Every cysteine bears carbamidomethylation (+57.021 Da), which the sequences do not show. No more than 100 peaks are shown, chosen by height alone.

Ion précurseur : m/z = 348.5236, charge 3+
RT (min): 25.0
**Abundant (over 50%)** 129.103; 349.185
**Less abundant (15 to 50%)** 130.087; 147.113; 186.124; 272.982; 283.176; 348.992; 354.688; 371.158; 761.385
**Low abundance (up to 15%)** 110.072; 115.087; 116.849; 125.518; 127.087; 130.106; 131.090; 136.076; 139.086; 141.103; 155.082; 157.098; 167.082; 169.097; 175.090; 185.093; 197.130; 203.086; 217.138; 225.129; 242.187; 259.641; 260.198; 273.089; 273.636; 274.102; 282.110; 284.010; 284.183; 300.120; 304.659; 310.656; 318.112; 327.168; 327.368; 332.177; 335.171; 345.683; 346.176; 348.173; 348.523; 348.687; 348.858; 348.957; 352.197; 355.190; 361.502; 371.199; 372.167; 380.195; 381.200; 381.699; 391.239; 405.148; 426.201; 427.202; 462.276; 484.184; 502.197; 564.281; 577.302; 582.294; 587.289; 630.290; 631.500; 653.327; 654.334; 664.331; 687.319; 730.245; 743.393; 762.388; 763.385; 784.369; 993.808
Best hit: PGKPSDAMLK (0.99)
Mods: none; Molecular formula: C45H78N12O14S; Bond coverage: 8 of 9; Source protein: Phosphatase and actin regulator 4 (PHACTR4, Q8IZ21); Location: 95-104; Observed mass: 1042.549 Da; Order not shown by the fragments: P1-G2
Ions assigned: y1 147.113; y2 260.198; y3 391.239; y4 462.276; y5 577.302; y6 664.331; y7 761.385; y7++ 381.200; b2 155.082; b3 283.176; b6 582.294; b7 653.327; b7++ 327.168; b8 784.369; y1-H2O 129.103; y1-NH3 130.087; y2-H2O 242.187; b5-H2O++ 225.129; b6-H2O 564.281; a2 127.087; precursor+++ 348.523; internal SDA 274.102; internal PSD-H2O 282.110; internal PSD 300.120; internal DAM 318.112; internal PSDA 371.158; internal SDAM 405.148; internal PSDAM 502.197; y1-H2O iso1 130.106; y1-NH3 iso1 131.090; y7++ iso1 381.699; b7 iso1 654.334; y7 iso1 762.388; y7 iso2 763.385

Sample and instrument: Source species: Homo sapiens. Precursor fragmentation: HCD.